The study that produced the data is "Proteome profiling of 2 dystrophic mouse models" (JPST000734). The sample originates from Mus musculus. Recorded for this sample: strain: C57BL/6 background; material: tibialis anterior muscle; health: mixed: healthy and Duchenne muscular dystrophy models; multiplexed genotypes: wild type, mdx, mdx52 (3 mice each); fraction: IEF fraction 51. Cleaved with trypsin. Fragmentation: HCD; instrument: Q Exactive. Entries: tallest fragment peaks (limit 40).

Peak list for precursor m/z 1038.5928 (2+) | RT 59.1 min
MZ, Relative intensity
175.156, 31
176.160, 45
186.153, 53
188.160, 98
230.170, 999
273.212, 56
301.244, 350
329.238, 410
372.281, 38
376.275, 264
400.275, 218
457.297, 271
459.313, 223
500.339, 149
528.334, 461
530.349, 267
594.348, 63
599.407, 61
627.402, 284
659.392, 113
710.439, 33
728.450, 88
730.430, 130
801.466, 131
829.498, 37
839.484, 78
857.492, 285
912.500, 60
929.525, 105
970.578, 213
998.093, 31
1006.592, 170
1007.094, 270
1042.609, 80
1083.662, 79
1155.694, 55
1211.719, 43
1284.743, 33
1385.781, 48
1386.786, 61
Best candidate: (+229.16)-VAGAVTELIQAAEAM(+15.99)K(+229.16)
ID confidence: 99%
Lower-ranked matches: nothing close
Modifications: a TMT 6/10/11-plex tag on the N-terminus, oxidation on M15 and a TMT 6/10/11-plex tag on K16 | Chemical formula: C85[13C]8H160N20[15N]2O28S | Monoisotopic mass: 2075.1702 Da | Bonds covered: 12 of 15 | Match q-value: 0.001 | Protein's organism: Mus musculus | Measured neutral mass: 2075.171 Da | Residues whose order the peaks leave open: A11-E13, A14-M15
What each peak is: 230.170 cleaved tag; 301.244 a1; 329.238 b1; 372.281 a2; 376.275 y1; 400.275 b2; 457.297 b3; 459.313 y2-CH4SO; 500.339 a4; 528.334 b4; 530.349 y3-CH4SO; 594.348 y3; 599.407 a5; 627.402 b5; 659.392 y4-CH4SO; 710.439 b6-H2O; 728.450 b6; 730.430 y5-CH4SO; 801.466 y6-CH4SO; 829.498 a7; 839.484 b7-H2O; 857.492 b7; 929.525 y7-CH4SO; 970.578 b8; 1006.592 prec-CH4SO^2; 1007.094 prec-CH4SO^2 isotope; 1042.609 y8-CH4SO; 1083.662 b9; 1155.694 y9-CH4SO; 1211.719 b10; 1284.743 y10-CH4SO; 1385.781 y11-CH4SO; 1386.786 y11-CH4SO isotope